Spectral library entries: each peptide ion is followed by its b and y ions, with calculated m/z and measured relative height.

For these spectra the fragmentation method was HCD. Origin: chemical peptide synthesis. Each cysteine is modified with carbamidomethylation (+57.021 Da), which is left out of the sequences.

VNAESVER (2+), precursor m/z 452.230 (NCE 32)
  175.119 (rel. 230) [y1]
  214.119 (rel. 400) [b2]
  285.156 (rel. 80) [b3]
  304.162 (rel. 90) [y2]
  403.230 (rel. 100) [y3]
  490.262 (rel. 780) [y4]
  619.305 (rel. 430) [y5]
  690.342 (rel. 1000) [y6]
  804.385 (rel. 630) [y7]

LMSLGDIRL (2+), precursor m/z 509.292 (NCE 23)
  132.102 (rel. 70) [y1]
  245.132 (rel. 310) [b2]
  332.164 (rel. 110) [b3]
  387.229 (rel. 40) [y7²⁺]
  401.287 (rel. 100) [y3]
  443.744 (rel. 40) [b8²⁺]
  445.248 (rel. 20) [b4]
  452.750 (rel. 40) [y8²⁺]
  516.314 (rel. 40) [y4]
  573.336 (rel. 280) [y5]
  686.420 (rel. 120) [y6]
  773.452 (rel. 1000) [y7]
  886.482 (rel. 30) [b8]
  904.492 (rel. 100) [y8]

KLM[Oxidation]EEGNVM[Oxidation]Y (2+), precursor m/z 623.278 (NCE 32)
  182.081 (rel. 200) [y1]
  242.186 (rel. 40) [b2]
  329.117 (rel. 540) [y2]
  352.668 (rel. 10) [b6²⁺]
  389.222 (rel. 80) [b3]
  409.689 (rel. 90) [b7²⁺]
  428.185 (rel. 40) [y3]
  459.223 (rel. 120) [b8²⁺]
  518.264 (rel. 60) [b4]
  647.307 (rel. 110) [b5]
  704.328 (rel. 90) [b6]
  818.371 (rel. 1000) [b7]
  917.440 (rel. 760) [b8]
  1064.475 (rel. 70) [b9]

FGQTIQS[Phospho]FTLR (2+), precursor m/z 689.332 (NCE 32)
  175.119 (rel. 840) [y1]
  205.097 (rel. 560) [b2]
  288.203 (rel. 370) [y2]
  333.156 (rel. 1000) [b3]
  389.251 (rel. 300) [y3]
  416.192 (rel. 770) [y6²⁺]
  434.203 (rel. 340) [b4]
  536.319 (rel. 650) [y4]
  547.287 (rel. 180) [b5]
  703.317 (rel. 680) [y5]
  944.460 (rel. 570) [y7]
  1045.508 (rel. 820) [y8]